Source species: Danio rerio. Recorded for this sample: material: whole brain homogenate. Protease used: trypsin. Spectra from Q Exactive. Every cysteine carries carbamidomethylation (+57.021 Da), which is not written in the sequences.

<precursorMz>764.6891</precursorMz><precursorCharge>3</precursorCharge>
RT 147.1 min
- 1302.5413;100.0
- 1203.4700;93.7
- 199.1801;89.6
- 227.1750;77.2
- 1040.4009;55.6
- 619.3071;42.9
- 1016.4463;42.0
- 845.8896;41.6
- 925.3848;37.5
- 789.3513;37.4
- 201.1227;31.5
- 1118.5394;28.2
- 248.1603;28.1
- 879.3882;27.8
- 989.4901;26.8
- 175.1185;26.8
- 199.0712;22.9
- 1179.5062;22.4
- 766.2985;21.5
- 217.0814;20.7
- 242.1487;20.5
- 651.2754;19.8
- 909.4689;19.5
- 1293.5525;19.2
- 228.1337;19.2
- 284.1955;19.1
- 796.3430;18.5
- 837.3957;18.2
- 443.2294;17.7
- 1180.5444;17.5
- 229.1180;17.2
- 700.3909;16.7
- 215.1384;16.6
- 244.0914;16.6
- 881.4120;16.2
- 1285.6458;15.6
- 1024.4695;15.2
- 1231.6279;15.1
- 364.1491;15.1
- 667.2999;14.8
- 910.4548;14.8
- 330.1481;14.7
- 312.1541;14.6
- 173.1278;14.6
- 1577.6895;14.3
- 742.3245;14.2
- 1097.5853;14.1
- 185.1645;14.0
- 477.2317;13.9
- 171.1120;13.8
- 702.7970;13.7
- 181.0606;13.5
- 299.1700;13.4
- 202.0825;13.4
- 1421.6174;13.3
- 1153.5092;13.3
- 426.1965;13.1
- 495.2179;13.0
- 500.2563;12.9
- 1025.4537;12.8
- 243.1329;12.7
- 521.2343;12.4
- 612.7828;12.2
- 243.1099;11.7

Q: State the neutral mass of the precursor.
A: 2291.045 Da, where the mass equals 3 times (m/z − 1.00728).

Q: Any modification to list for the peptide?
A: No, none.

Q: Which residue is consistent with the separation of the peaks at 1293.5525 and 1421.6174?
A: The residue matching the gap of 128.0649 is glutamine (Q), residue mass 128.0586.

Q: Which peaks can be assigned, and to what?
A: 248.1603 = y2 | 651.2754 = y5 | 766.2985 = y6 | 879.3882 = y7 | 1016.4463 = y8 | 1179.5062 = y9 | 1293.5525 = y10 | 1421.6174 = y11 | 1577.6895 = y13 | 789.3513 = y13++ | 845.8896 = y14++ | 881.4120 = y15++ | 217.0814 = b2 | 702.7970 = y11-NH3++ | 199.0712 = b2-H2O | 312.1541 = b3-H2O | 426.1965 = b4-H2O | 242.1487 = int. ALG

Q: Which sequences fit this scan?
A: ESLNSALGVQNYHLDCNETK, probability 99%

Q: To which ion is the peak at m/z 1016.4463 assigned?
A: mz=1016.4463; ion=y8; description=the last 8 residues (HLDCNETK), charge 1+

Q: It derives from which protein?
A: Spectrin beta chain (sptbn1, A0AB13A3L2), residues 870 to 889.

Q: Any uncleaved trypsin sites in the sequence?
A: No.